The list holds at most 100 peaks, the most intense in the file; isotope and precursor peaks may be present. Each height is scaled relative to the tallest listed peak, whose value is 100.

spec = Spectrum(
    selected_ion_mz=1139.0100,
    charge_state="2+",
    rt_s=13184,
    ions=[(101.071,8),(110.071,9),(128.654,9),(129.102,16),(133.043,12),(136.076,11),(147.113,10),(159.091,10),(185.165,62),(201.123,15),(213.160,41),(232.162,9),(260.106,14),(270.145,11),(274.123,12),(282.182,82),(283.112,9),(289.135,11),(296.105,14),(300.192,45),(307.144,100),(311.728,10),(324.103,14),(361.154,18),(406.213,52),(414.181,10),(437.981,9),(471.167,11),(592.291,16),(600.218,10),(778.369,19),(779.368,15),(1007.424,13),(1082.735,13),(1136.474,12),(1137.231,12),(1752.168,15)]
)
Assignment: VISIC[+57.0215]YFEQENDWWVC[+57.0215]K at M+1
Conf.: probable, 90%
Modifications: carbamidomethylation on C5 and carbamidomethylation on C16
Elemental formula: C104H146N24O30S2
Intensity explained: 82%
Bonds covered: 8 of 16
Species: Homo sapiens
Observed mass: 2276.005 Da (M+1 peak)
Residues the ladder does not order: V1-I2, I4-Q9, E10-D12
Explained peaks:
101.07  Q immonium
129.10  y1-H2O
133.04  C(cam) immonium
136.08  Y immonium
147.11  y1
159.09  W immonium
185.17  a2
201.12  int(IS)
213.16  b2
260.11  int(VC[+57.0215])
274.12  int(IC[+57.0215])
282.18  b3-H2O
289.14  y2-H2O
296.11  int(C[+57.0215]Y-CO)
300.19  b3
307.14  y2
324.10  int(C[+57.0215]Y)
361.15  int(SIC[+57.0215])
406.21  y3
471.17  int(C[+57.0215]YF)
592.29  y4
778.37  y5
779.37  y5+i
1136.47  y8

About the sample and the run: In terms of species, the sample is from Homo sapiens. Sample conditions: material: peripheral blood mononuclear cells; treatment: inflammatory stimulation plus dexamethasone; extract: cytoplasmic proteins. Proteolysis: trypsin. Fragmentation used: HCD.